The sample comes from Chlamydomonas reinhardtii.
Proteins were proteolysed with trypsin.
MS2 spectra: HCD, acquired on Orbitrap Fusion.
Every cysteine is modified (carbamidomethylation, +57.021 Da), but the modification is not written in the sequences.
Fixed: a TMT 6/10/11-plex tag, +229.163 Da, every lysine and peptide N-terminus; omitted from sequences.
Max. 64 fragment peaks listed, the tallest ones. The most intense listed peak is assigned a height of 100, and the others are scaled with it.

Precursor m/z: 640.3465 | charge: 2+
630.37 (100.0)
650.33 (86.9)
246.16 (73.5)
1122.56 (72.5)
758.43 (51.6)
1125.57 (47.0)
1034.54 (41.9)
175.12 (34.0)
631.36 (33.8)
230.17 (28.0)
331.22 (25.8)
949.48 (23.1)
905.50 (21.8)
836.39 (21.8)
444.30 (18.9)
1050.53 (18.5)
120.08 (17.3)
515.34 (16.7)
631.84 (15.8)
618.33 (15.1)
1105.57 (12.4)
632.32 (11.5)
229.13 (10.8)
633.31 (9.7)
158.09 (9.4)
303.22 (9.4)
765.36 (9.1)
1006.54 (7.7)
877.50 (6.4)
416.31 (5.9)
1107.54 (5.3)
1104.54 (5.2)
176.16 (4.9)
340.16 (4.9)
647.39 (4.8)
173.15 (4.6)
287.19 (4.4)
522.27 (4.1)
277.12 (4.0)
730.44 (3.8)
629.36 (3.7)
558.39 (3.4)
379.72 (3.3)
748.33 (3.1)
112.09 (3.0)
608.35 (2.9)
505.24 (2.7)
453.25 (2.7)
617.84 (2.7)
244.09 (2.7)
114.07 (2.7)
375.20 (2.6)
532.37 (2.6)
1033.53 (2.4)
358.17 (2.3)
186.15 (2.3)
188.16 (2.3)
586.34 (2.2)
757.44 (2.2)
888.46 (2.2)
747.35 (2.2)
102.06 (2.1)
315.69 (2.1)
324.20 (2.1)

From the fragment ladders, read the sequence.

The precursor ion at m/z 640.3465 carries charge 2+, so its neutral mass is 1278.678 Da.

Series: y; read from: C-terminus; start: water plus a proton (19.018):
y1 175.12: +156.10 = R
y2 246.16: +71.04 = A
y3 375.20: +129.04 = E
y4 522.27: +147.07 = F
y5 650.33: +128.06 = Q
y6 765.36: +115.03 = D
y7 836.39: +71.03 = A
y8 949.48: +113.09 = L/I
Last y -> MH+ (whole peptide): 330.21 = T with the terminal +229.16

b ions, from the N-terminus, starting at a proton (1.007):
b1 331.22: +330.21 = T with the terminal +229.16
b2 444.30: +113.08 = L/I
b3 515.34: +71.04 = A
b4 630.37: +115.03 = D
b5 758.43: +128.06 = Q
b6 905.50: +147.07 = F
b7 1034.54: +129.04 = E
b8 1105.57: +71.03 = A
From the last b ion to the whole peptide (MH+, less water): 156.11 = R

Answer: the peptide is TIADQFEAR, with calculated mass 1278.677 Da. Telling L from I takes more than these masses.

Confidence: 99%
Peak assignments:
* 630.37 = b4
* 650.33 = y5
* 246.16 = y2
* 758.43 = b5
* 1034.54 = b7
* 175.12 = y1
* 230.17 = intact tag
* 331.22 = b1
* 949.48 = y8
* 905.50 = b6
* 836.39 = y7
* 444.30 = b2
* 120.08 = F immonium
* 515.34 = b3
* 1105.57 = b8
* 632.32 = y5-H2O
* 229.13 = y2-NH3
* 633.31 = y5-NH3
* 158.09 = y1-NH3
* 303.22 = a1
* 765.36 = y6
* 1006.54 = a7
* 877.50 = a6
* 416.31 = a2
* 522.27 = y4
* 277.12 = internal-FE
* 748.33 = y6-NH3
* 112.09 = R-NH3 immonium
* 505.24 = y4-NH3
* 244.09 = internal-DQ
* 375.20 = y3
* 358.17 = y3-NH3
* 747.35 = y6-H2O
* 102.06 = E immonium